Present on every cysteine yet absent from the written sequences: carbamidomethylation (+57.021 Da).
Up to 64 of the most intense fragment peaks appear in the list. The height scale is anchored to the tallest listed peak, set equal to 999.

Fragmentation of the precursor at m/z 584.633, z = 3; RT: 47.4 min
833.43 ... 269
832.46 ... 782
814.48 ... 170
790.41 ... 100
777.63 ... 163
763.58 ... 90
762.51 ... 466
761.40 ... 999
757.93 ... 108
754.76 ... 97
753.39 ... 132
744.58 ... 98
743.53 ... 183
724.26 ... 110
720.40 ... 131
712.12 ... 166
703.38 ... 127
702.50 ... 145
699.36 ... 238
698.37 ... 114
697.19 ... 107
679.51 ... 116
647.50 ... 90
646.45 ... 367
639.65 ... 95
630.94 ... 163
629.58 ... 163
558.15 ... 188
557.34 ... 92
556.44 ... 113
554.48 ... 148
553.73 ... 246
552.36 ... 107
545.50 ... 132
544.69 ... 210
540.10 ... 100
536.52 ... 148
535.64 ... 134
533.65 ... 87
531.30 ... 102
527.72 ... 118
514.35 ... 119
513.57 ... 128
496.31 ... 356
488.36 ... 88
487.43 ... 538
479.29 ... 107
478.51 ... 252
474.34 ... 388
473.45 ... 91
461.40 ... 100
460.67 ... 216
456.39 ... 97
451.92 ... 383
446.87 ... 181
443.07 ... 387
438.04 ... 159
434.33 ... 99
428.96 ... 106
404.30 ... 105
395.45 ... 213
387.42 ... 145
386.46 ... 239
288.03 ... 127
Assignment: QQHTPQSLADATWIR - 99%
Calculated monoisotopic mass: 1750.8751 Da; Backbone bonds with an ion: 7 of 14; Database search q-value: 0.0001; Protein: Myosin phosphatase Rho-interacting protein (Mprip, Q5SWZ5); Taxon: Mus musculus
Ions assigned:
404.30,b7^2
451.92,b8-H2O^2
473.45,y8^2
474.34,y3
487.43,b9-H2O^2
496.31,b9^2
629.58,y11^2
646.45,y5
647.50,y5 M+1
720.40,b6
761.40,y6
762.51,y6 M+1
832.46,y7
833.43,y7 M+1

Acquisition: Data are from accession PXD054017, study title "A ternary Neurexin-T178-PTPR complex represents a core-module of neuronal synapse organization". Species listed for the study: Mus musculus and Rattus norvegicus. Recorded for this sample: material: brain membrane fraction; treatment: control IgG affinity purification; method: Orbitrap Elite, CID top10. Digestion protease: trypsin. Frag. method: CID. Expect fragment mass errors of up to 0.5 m/z.